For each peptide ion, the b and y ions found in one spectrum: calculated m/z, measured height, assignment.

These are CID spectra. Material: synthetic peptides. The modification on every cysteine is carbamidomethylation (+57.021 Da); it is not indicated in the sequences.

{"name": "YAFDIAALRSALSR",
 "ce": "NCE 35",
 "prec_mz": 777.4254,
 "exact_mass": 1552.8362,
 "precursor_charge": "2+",
 "peakList": {"235.11": [2, "b2"], "375.24": [1, "y3"], "401.75": [1, "y7^2"], "437.27": [1, "y8^2"], "446.27": [2, "y4"], "472.79": [4, "y9^2"], "497.20": [6, "b4"], "511.28": [2, "b9^2"], "529.33": [100, "y10^2"], "533.30": [10, "y5"], "586.84": [5, "y11^2"], "610.29": [2, "b5"], "660.38": [5, "y12^2"], "681.32": [2, "b6"], "695.89": [3, "y13^2"], "752.36": [2, "b7"], "802.49": [1, "y7"], "865.45": [2, "b8"], "873.53": [1, "y8"], "944.56": [2, "y9"], "1021.55": [4, "b9"], "1057.65": [1, "y10"], "1108.58": [1, "b10"], "1179.62": [2, "b11"], "1292.70": [4, "b12"], "1379.73": [8, "b13"]}}

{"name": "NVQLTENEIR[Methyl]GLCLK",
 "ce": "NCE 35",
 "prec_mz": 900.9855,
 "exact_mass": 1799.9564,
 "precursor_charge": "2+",
 "peakList": {"260.20": [6, "y2"], "342.18": [23, "b3"], "420.23": [31, "y3"], "437.27": [4, "y7^2"], "455.26": [13, "b4"], "501.79": [3, "y8^2"], "533.31": [6, "y4"], "556.31": [6, "b5"], "558.81": [4, "y9^2"], "590.33": [32, "y5"], "606.32": [8, "b10^2"], "623.33": [5, "y10^2"], "634.83": [14, "b11^2"], "673.86": [19, "y11^2"], "685.35": [5, "b6"], "691.38": [8, "b12^2"], "730.40": [42, "y12^2"], "760.45": [49, "y6"], "771.39": [10, "b13^2"], "794.43": [79, "y13^2"], "799.39": [6, "b7"], "827.93": [19, "b14^2"], "843.96": [33, "y14^2"], "873.53": [60, "y7"], "928.44": [15, "b8"], "1002.58": [22, "y8"], "1041.52": [8, "b9"], "1116.62": [66, "y9"], "1211.64": [49, "b10"], "1245.66": [54, "y10"], "1268.66": [7, "b11"], "1346.71": [100, "y11"], "1381.74": [76, "b12"], "1459.79": [49, "y12"], "1541.77": [19, "b13"], "1587.85": [15, "y13"], "1654.86": [19, "b14"]}}

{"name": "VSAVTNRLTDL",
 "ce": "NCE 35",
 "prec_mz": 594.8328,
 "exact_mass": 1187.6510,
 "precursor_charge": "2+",
 "peakList": {"187.11": [3, "b2"], "247.13": [20, "y2"], "258.14": [9, "b3"], "348.18": [14, "y3"], "357.21": [14, "b4"], "364.71": [1, "b7^2"], "416.73": [2, "y7^2"], "421.25": [5, "b8^2"], "458.26": [8, "b5"], "461.26": [10, "y4"], "466.26": [4, "y8^2"], "471.77": [12, "b9^2"], "501.78": [15, "y9^2"], "529.29": [100, "b10^2"], "545.30": [6, "y10^2"], "572.30": [10, "b6"], "617.36": [7, "y5"], "728.40": [16, "b7"], "731.40": [22, "y6"], "832.45": [73, "y7"], "841.49": [47, "b8"], "931.52": [19, "y8"], "942.54": [51, "b9"], "1002.56": [21, "y9"], "1057.56": [9, "b10"], "1089.59": [4, "y10"]}}

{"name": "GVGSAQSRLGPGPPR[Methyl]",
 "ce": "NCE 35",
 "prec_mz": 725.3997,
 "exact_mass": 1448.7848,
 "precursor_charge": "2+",
 "peakList": {"286.19": [1, "y2"], "301.15": [2, "b4"], "354.21": [4, "y7^2"], "372.19": [3, "b5"], "383.24": [9, "y3"], "432.26": [3, "y8^2"], "440.26": [5, "y4"], "457.25": [2, "b10^2"], "475.78": [6, "y9^2"], "500.25": [2, "b6"], "537.31": [28, "y5"], "539.81": [3, "y10^2"], "575.33": [8, "y11^2"], "582.81": [3, "b13^2"], "587.28": [5, "b7"], "594.34": [38, "y6"], "618.84": [4, "y12^2"], "631.34": [5, "b14^2"], "647.35": [7, "y13^2"], "696.89": [4, "y14^2"], "707.42": [100, "y7"], "743.38": [20, "b8"], "856.46": [13, "b9"], "913.48": [26, "b10"], "950.55": [2, "y9"], "1010.54": [4, "b11"], "1067.56": [29, "b12"], "1078.61": [1, "y10"], "1164.61": [4, "b13"], "1261.66": [8, "b14"]}}